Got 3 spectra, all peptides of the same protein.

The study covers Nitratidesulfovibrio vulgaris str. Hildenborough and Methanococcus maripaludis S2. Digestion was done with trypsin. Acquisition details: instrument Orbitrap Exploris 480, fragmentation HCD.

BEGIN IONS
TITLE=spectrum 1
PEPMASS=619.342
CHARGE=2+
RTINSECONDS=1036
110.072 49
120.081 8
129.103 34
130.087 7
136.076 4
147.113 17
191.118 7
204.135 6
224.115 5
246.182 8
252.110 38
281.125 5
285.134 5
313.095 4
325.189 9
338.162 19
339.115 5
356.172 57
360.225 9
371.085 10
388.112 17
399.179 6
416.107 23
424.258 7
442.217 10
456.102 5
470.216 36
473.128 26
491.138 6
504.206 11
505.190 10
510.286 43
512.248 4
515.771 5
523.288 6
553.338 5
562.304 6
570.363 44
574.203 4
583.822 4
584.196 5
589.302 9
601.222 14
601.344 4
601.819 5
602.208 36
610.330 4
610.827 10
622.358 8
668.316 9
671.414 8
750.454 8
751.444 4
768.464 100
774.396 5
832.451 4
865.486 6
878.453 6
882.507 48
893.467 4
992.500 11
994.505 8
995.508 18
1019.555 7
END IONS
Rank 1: AFHNPTPLNVK
Posterior probability: 0.99
Alternative assignments: none close
Assignments:
147.11,y1
246.18,y2
360.23,y3
570.36,y5
671.41,y6
768.46,y7
882.51,y8
510.29,y9^2+
583.82,y10^2+
356.17,b3
470.22,b4
668.32,b6
878.45,b8
992.50,b9
129.10,y1-H2O
130.09,y1-NH3
553.34,y5-NH3
750.45,y7-H2O
751.44,y7-NH3
865.49,y8-NH3
338.16,b3-H2O
191.12,a2
442.22,a4
610.33,prec-H2O^2+
610.83,prec-NH3^2+
224.12,int(HN-CO)
252.11,int(HN)
285.13,int(FH)
325.19,int(PLN)
399.18,int(FHN)
424.26,int(PLNV)
523.29,int(PTPLN)
622.36,int(PTPLNV)
110.07,immonium H
120.08,immonium F

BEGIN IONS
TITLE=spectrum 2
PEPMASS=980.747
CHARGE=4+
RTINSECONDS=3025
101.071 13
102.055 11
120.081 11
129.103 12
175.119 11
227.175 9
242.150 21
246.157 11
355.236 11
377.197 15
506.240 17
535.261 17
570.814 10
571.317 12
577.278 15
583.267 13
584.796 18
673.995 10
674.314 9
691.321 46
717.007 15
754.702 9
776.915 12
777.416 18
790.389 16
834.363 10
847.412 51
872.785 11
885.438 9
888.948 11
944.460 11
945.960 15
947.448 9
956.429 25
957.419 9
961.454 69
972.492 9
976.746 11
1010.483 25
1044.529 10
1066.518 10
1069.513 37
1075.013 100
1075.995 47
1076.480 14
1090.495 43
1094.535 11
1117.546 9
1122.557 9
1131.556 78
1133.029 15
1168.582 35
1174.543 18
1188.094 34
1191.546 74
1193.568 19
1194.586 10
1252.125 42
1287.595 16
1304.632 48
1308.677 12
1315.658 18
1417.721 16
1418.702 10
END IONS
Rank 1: MTHNVNTSAIVFGKEFNEELLQILTENGVNAEMAR
Posterior probability: 0.99
Alternative assignments: none close
Assignments:
175.12,y1
246.16,y2
377.20,y3
506.24,y4
577.28,y5
691.32,y6
790.39,y7
847.41,y8
961.45,y9
1090.50,y10
1191.55,y11
1304.63,y12
1417.72,y13
583.27,b5
956.43,b9
1069.51,b10
535.26,b10^2+
1168.58,b11
584.80,b11^2+
1315.66,b12
888.95,b16^2+
945.96,b17^2+
1010.48,b18^2+
674.00,b18^3+
1075.01,b19^2+
717.01,b19^3+
1131.56,b20^2+
754.70,b20^3+
1188.09,b21^2+
1252.13,b22^2+
1308.68,b23^2+
872.79,b23^3+
1287.60,y12-NH3
1122.56,b20-H2O^2+
227.18,int(LL)
242.15,int(LQ)
355.24,int(LLQ)
101.07,immonium Q
102.06,immonium E
120.08,immonium F

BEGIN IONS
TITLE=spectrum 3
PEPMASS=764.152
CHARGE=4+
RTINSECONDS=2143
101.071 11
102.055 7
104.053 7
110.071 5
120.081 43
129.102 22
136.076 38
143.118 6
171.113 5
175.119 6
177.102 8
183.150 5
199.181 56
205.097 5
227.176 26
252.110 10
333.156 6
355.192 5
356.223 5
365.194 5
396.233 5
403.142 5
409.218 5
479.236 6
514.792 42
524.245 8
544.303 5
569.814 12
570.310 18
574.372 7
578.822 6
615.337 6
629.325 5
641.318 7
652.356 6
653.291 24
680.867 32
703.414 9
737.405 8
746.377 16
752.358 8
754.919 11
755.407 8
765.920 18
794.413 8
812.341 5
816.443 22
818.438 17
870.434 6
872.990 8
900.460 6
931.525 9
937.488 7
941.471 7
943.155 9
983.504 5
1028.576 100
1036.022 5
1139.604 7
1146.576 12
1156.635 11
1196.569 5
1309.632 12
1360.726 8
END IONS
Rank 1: LIESADPEKYYLTGIGFQPIDEGLKTR
Posterior probability: 0.99
Alternative assignments: none close
Assignments:
175.12,y1
574.37,y5
703.41,y6
818.44,y7
931.53,y8
1028.58,y9
514.79,y9^2+
1156.64,y10
578.82,y10^2+
652.36,y11^2+
1360.73,y12
680.87,y12^2+
737.41,y13^2+
765.92,y14^2+
816.44,y15^2+
872.99,y16^2+
943.16,y25^3+
227.18,b2
356.22,b3
983.50,b9
1146.58,b10
1309.63,b11
1139.60,y10-NH3
569.81,y10-H2O^2+
570.31,y10-NH3^2+
199.18,a2
143.12,int(GI-CO)
171.11,int(GI)
177.10,int(GF-CO)
205.10,int(GF)
333.16,int(GFQ)
794.41,int(PEKYYL)
101.07,immonium Q
102.06,immonium E
120.08,immonium F
136.08,immonium Y

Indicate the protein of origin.
DUF1890 domain-containing protein (MMP0701, Q6LZC8, Methanococcus maripaludis).

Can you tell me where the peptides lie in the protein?
LIESADPEKYYLTGIGFQPIDEGLKTR (44-70), MTHNVNTSAIVFGKEFNEELLQILTENGVNAEMAR (94-128), AFHNPTPLNVK (129-139).

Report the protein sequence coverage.
73 of 147 amino acid residues (50%).